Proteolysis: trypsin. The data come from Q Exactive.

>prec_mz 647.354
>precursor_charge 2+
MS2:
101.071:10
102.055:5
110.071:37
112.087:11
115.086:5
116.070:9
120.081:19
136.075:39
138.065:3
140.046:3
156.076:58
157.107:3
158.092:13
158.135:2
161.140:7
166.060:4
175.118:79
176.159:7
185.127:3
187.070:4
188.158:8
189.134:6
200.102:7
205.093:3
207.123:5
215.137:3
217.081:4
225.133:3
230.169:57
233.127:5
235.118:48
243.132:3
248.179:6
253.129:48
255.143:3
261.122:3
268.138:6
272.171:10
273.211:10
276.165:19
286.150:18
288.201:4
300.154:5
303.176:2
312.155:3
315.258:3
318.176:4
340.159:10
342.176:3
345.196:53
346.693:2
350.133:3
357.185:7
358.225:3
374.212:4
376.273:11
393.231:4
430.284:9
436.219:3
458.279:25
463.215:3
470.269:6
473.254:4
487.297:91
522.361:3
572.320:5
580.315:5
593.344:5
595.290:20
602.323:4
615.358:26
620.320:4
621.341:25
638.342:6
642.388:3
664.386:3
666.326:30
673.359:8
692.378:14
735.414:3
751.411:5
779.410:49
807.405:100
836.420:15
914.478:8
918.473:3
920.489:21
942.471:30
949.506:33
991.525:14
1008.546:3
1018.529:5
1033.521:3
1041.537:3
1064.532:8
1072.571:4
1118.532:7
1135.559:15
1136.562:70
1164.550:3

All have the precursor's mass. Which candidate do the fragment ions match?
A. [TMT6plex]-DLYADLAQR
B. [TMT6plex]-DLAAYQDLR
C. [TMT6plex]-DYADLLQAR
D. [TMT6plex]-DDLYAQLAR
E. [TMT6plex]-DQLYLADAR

Choice A ([TMT6plex]-DLYADLAQR).

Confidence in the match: 99%
Fragment ions: 101.071 is Q immonium, 112.087 is R-NH3 immonium, 136.075 is Y immonium, 157.107 is y(1)-H2O, 158.092 is y(1)-NH3, 175.118 is y(1), 185.127 is internal-LA, 187.070 is internal-AD, 200.102 is internal-AQ, 230.169 is whole tag, 286.150 is y(2)-NH3, 300.154 is internal-ADL, 303.176 is y(2), 345.196 is b(1), 350.133 is internal-YAD, 357.185 is y(3)-NH3, 374.212 is y(3), 430.284 is a(2), 458.279 is b(2), 463.215 is internal-LYAD, 470.269 is y(4)-NH3, 487.297 is y(4), 593.344 is a(3), 602.323 is y(5), 621.341 is b(3), 638.342 is prec-H2O^2, 664.386 is a(4), 673.359 is y(6), 692.378 is b(4), 779.410 is a(5), 807.405 is b(5), 836.420 is y(7), 920.489 is b(6), 949.506 is y(8), 991.525 is b(7)